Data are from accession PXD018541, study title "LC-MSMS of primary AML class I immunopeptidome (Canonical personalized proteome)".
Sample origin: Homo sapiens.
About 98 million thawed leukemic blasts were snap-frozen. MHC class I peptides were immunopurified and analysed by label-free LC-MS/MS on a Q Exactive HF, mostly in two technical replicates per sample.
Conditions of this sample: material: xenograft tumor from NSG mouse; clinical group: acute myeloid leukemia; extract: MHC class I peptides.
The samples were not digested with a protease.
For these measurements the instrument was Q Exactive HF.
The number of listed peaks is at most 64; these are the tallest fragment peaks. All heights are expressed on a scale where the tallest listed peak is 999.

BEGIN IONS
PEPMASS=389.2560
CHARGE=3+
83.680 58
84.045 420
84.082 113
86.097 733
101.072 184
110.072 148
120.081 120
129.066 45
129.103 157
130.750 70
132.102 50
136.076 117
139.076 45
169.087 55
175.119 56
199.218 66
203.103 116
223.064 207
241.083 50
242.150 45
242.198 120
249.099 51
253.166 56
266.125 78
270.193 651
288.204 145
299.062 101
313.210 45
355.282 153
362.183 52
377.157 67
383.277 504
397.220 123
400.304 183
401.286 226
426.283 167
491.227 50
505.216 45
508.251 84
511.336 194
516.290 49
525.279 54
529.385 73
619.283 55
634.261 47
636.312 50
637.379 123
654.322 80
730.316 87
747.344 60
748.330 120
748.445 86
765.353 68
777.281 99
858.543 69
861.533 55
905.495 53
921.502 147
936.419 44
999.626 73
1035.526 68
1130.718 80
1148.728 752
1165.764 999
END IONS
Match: IRVGPNKILR
Probability correct: 99%
Modifications: none; Chemical formula: C52H96N18O12; Mass error: +0.6 ppm; Matched intensity: 35%; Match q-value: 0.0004; Protein match: T-cell surface protein tactile (CD96, P40200); Residues: 249-258; Neutral mass: 1164.746 Da
Marked peaks: y1 (175.119), y2 (288.204), y3 (401.286), y4 (529.385), b2 (270.193), b4 (426.283), b6 (637.379), y3-18 (383.277), b2-17 (253.166), b7-17 (748.445), b8-17 (861.533), a2 (242.198), internal-GPNK (397.220), imm. K-17 (84.082), imm. L/I (86.097)